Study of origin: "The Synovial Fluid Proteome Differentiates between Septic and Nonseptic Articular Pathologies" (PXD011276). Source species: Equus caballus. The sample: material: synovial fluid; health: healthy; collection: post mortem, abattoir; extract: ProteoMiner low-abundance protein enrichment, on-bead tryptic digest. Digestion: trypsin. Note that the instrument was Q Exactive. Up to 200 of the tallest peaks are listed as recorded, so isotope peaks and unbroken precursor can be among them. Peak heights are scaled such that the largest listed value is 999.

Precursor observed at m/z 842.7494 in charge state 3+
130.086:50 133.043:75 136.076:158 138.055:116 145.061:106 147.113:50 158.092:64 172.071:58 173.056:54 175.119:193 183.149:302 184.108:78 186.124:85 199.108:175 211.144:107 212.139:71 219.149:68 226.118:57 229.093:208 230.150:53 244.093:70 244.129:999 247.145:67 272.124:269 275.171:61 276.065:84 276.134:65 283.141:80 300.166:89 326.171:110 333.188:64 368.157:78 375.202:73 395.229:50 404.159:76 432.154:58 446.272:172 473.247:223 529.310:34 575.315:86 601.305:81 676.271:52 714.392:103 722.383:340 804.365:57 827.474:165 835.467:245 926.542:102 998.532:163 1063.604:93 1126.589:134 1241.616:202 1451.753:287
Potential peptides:
1. (cam)-DVC(cam)DKGNTKPIDQYIFELSAR (high, 90%)
Modifications: carbamidomethylation on the N-terminus and carbamidomethylation on C3 | Theoretical neutral mass: 2525.2220 Da | Precursor mass error: +1.7 ppm | Share of listed intensity explained: 69% | From protein: Vitamin D-binding protein (GC, F6T0P6) | Residues: 347-367 | Measured neutral mass: 2525.226 Da
Ion assignments: 133.04 [C(cam) immonium]; 136.08 [Y immonium]; 145.06 [a1]; 158.09 [y1-NH3]; 172.07 [internal GN]; 173.06 [b1]; 175.12 [y1]; 183.15 [internal PI-CO]; 186.12 [internal KG]; 211.14 [internal PI]; 212.14 [internal TK-H2O]; 230.15 [internal TK]; 244.09 [internal DQ]; 244.13 [a2]; 272.12 [b2]; 276.07 [internal C(cam)D]; 300.17 [internal KGN]; 326.17 [internal PID]; 333.19 [y3]; 404.16 [a3]; 432.15 [b3]; 446.27 [y4]; 575.32 [y5]; 722.38 [y6]; 835.47 [y7]; 998.53 [y8]; 1126.59 [y9]; 1241.62 [y10]; 1451.75 [y12]